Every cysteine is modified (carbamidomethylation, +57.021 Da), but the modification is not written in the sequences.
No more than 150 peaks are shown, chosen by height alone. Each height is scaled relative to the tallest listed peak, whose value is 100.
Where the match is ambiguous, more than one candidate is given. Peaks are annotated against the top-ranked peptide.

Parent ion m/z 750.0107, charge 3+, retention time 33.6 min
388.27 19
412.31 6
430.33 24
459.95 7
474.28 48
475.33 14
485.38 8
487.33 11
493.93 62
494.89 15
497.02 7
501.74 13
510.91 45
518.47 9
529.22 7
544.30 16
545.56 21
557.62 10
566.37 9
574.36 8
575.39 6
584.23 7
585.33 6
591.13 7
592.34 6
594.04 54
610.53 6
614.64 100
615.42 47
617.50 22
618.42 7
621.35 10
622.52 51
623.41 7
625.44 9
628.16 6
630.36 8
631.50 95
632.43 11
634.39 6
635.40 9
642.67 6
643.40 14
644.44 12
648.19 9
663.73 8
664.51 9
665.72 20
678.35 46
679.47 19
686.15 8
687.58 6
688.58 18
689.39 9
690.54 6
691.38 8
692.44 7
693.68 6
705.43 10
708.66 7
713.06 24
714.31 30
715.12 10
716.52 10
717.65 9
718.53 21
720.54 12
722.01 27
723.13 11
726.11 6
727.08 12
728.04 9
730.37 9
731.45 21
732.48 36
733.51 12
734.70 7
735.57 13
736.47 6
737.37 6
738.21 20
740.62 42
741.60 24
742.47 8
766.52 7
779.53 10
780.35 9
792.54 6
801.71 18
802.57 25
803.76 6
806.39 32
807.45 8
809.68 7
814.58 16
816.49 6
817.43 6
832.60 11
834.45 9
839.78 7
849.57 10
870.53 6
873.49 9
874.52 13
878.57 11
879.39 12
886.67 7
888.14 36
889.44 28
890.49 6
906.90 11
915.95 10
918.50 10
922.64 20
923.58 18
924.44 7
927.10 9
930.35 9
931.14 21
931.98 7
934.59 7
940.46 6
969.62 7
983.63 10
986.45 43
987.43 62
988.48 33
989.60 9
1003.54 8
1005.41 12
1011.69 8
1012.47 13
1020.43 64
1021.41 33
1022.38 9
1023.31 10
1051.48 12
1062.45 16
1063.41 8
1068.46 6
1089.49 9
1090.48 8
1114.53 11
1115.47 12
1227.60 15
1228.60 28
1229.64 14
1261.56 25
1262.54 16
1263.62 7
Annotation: 474.28 -> y4, 621.35 -> y5, 678.35 -> y6, 806.39 -> y7, 1089.49 -> y10, 594.04 -> y11(2+), 622.52 -> y12(2+), 716.52 -> y14(2+), 801.71 -> y16(2+), 878.57 -> y18(2+), 983.63 -> y20(2+), 918.50 -> b11, 1005.41 -> b12, 1062.45 -> b13, 722.01 -> b17(2+), 814.58 -> b19(2+), 888.14 -> b20(2+), 475.33 -> y4+i, 679.47 -> y6+i, 807.45 -> y7+i, 1063.41 -> b13+i, 1090.48 -> y10+i
Likeliest peptide: GPAGPP[+15.9949]GPP[+15.9949]GTSGPP[+15.9949]GLQGM[+15.9949]P[+15.9949]GER (prob. 30%)

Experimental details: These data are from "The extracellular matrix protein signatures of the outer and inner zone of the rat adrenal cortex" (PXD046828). Source species: Rattus norvegicus. Recorded for this sample: strain: Sprague-Dawley; extract: decellularized extracellular matrix; sex: female. Proteolysis: trypsin. Fragmentation: CID; instrument: LTQ Orbitrap Velos. Fragment m/z values are accurate only to about 0.5.